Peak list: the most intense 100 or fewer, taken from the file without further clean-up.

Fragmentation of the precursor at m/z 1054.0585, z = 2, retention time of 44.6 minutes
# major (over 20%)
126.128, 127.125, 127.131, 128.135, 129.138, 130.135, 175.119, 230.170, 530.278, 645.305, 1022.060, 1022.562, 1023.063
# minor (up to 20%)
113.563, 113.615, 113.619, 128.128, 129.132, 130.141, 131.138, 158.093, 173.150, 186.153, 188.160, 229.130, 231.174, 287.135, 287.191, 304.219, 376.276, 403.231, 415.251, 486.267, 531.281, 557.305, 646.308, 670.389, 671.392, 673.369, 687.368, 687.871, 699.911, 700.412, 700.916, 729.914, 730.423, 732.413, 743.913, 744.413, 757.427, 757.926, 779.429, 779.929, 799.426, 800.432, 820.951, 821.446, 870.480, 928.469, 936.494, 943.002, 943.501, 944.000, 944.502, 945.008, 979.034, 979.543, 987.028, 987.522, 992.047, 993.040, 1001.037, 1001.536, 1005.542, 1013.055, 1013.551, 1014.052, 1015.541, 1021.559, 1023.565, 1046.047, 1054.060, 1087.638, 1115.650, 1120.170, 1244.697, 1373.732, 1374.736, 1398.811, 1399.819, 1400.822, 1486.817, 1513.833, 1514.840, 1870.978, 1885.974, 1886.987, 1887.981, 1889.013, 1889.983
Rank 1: (+229.16)-GQDDLK(+229.16)EQ(+0.98)LAM(+15.99)VER [0.99]
PTMs: a TMT 6/10/11-plex tag on the N-terminus, a TMT 6/10/11-plex tag on K6, deamidation on Q8 and oxidation on M11
Formula: C83[13C]8H153N21[15N]2O31S
Error: -0.4 ppm
Explained intensity: 74%
Backbone bonds with an ion: 11 of 13
Source protein: Myosin-4 (Myh4, Q5SX39)
Location: 1667-1680
Organism: Mus musculus
Fragment ions: 1022.56 parent-CH4SO²⁺+i | 1022.06 parent-CH4SO²⁺ | 1023.06 parent-CH4SO²⁺+2i | 645.31 b4 | 230.17 intact tag | 130.14 reporter | 530.28 b3 | 127.13 reporter | 127.13 reporter | 175.12 y1 | 126.13 reporter | 129.14 reporter | 128.14 reporter | 128.13 reporter | 129.13 reporter | 130.14 reporter | 131.14 reporter | 670.39 y6-CH4SO | 1023.57 parent-CH4SO²⁺+3i | 646.31 b4+i | 1398.81 y10-CH4SO | 687.37 b8²⁺ | 1054.06 parent²⁺ | 779.43 b10²⁺ | 1399.82 y10-CH4SO+i | 779.93 b10²⁺+i | 687.87 b8²⁺+i | 1373.73 b8 | 486.27 y4-CH4SO | 531.28 b3+i | 557.31 y5-CH4SO | 287.19 b1 | 415.25 b2 | 799.43 y7-CH4SO | 671.39 y6-CH4SO+i | 743.91 b9²⁺ | 231.17 intact tag+i | 1244.70 b7 | 403.23 y3 | 1374.74 b8+i | 287.14 y2-NH3 | 158.09 y1-NH3 | 1400.82 y10-CH4SO+2i | 800.43 y7-CH4SO+i | 928.47 y8-CH4SO | 1486.82 b9 | 1115.65 b6

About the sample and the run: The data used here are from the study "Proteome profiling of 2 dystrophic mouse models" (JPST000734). The biological source of the sample is Mus musculus. The sample: strain: C57BL/6 background; material: tibialis anterior muscle; health: mixed: healthy and Duchenne muscular dystrophy models; time: 80 weeks of age; multiplexed genotypes: wild type, mdx, mdx52 (3 mice each); fraction: IEF fraction 29. Proteolysis: trypsin. Spectra were acquired by HCD fragmentation; the instrument was Q Exactive.